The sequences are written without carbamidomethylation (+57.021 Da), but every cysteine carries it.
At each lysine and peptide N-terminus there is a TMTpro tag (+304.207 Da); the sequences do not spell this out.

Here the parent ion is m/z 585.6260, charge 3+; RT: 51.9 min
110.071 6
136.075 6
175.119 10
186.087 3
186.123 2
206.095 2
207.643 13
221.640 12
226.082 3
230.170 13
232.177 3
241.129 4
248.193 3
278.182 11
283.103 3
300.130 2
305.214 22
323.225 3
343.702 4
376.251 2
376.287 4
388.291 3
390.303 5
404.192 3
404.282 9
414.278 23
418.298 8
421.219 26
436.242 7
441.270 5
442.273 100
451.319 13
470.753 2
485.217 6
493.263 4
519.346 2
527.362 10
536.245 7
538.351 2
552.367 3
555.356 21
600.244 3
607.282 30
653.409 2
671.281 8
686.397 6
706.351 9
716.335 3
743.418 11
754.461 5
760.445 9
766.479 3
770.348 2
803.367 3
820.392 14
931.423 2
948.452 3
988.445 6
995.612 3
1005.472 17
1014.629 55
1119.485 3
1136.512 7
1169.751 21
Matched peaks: 175.12 -> y1 | 485.22 -> y3 | 600.24 -> y4 | 671.28 -> y5 | 770.35 -> y6 | 442.27 -> b1 | 221.64 -> b1++ | 555.36 -> b2 | 278.18 -> b2++ | 686.40 -> b3 | 343.70 -> b3++ | 743.42 -> b4 | 436.24 -> b5++ | 493.26 -> b6++ | 421.22 -> y3-CH4SO | 536.25 -> y4-CH4SO | 607.28 -> y5-CH4SO | 706.35 -> y6-CH4SO | 820.39 -> y7-CH4SO | 948.45 -> y8-CH4SO | 1005.47 -> y9-CH4SO | 1136.51 -> y10-CH4SO | 414.28 -> a1 | 527.36 -> a2 | 186.09 -> GQ internal | 300.13 -> GQN internal | 110.07 -> H immonium | 136.08 -> Y immonium | 305.21 -> whole tag
Rank 1: HIMGQNVADYM(ox)R 99%
Calculated mass: 1753.8565 Da
Mass error: -0.2 ppm
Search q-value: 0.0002
Stretches of unproven order: Y10-M11

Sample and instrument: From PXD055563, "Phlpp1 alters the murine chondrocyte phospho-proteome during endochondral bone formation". The analysed material came from Mus musculus. Recorded for this sample: material: chondrocytes; extract: total protein (unenriched); fraction: 03. The proteins had been digested by trypsin. The spectra were recorded on Orbitrap Fusion Lumos.